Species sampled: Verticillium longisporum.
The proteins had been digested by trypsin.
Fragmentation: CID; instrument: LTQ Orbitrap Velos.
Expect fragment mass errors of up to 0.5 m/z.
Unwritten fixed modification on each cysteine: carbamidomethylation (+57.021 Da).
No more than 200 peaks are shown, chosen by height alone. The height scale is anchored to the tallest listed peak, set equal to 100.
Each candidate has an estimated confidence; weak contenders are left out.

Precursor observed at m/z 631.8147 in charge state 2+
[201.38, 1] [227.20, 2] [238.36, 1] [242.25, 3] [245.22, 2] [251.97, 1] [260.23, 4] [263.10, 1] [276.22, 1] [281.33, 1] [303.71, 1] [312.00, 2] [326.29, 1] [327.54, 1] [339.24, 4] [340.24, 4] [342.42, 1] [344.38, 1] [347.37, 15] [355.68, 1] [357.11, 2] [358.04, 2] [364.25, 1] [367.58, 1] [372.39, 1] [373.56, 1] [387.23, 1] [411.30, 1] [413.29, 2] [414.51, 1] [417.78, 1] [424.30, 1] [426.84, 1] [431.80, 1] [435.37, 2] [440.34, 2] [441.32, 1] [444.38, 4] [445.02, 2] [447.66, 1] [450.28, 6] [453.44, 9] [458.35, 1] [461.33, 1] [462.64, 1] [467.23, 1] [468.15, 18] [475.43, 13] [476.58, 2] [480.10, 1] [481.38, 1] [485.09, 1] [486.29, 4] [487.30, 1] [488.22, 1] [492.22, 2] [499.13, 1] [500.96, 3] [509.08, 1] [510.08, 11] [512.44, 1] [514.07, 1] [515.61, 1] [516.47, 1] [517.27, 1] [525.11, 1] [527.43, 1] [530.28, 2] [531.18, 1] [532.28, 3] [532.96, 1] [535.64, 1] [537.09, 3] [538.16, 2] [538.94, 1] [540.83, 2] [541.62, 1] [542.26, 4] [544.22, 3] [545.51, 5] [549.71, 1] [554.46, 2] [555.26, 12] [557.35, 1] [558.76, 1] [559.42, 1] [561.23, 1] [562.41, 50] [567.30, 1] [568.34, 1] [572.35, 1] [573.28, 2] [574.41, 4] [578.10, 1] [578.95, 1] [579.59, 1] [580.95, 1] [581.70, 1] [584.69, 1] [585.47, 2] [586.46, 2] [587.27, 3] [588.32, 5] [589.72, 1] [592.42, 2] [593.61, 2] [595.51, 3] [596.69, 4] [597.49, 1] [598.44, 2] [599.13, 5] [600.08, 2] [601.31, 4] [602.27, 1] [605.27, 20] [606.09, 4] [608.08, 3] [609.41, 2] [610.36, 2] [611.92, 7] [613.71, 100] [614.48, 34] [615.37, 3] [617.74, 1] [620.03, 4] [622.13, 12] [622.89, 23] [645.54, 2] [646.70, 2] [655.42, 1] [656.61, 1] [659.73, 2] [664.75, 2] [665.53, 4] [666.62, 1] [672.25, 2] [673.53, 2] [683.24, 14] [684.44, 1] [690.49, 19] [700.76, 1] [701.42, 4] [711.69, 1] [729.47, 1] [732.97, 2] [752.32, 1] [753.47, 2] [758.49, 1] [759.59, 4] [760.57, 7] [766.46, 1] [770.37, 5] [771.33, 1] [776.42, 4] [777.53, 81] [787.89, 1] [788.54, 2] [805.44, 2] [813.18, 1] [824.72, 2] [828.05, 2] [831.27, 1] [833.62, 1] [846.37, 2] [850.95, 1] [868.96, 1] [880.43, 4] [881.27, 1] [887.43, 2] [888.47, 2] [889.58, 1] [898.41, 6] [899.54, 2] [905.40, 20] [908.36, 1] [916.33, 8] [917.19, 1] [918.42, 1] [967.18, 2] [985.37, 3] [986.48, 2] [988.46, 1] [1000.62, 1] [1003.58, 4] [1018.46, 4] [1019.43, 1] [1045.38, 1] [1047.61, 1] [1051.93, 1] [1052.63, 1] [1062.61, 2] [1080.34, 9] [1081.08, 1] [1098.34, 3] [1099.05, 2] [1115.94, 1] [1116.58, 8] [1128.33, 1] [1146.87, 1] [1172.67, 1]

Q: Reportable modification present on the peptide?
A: No modification to report.

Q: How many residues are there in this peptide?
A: It has 11 residues.

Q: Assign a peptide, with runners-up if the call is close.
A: EDLQSQSQSLK (prob. 99%)

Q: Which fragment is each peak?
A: 227.20 b2-H2O; 242.25 y2-H2O; 245.22 b2; 260.23 y2; 340.24 b3-H2O; 347.37 y3; 453.44 y8++; 475.43 y4; 476.58 y4 M+1; 486.29 b4; 487.30 b4 M+1; 510.08 y9++; 555.26 b5-H2O; 562.41 y5; 573.28 b5; 622.89 prec-H2O++; 683.24 b6-H2O; 684.44 b6-H2O M+1; 690.49 y6; 701.42 b6; 759.59 y7-H2O; 770.37 b7-H2O; 771.33 b7-H2O M+1; 777.53 y7; 898.41 b8-H2O; 899.54 b8-H2O M+1; 905.40 y8; 1003.58 b9; 1116.58 b10

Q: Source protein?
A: UVI-1 protein (BN1708_005060, A0A0G4MD48), residues 163 to 173.

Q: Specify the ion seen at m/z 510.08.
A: The identity of the m/z 510.08 peak is y9++: the last 9 residues (LQSQSQSLK), charge 2+.

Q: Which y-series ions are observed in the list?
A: y2, y3, y4, y5, y6, y7, y8 and y9.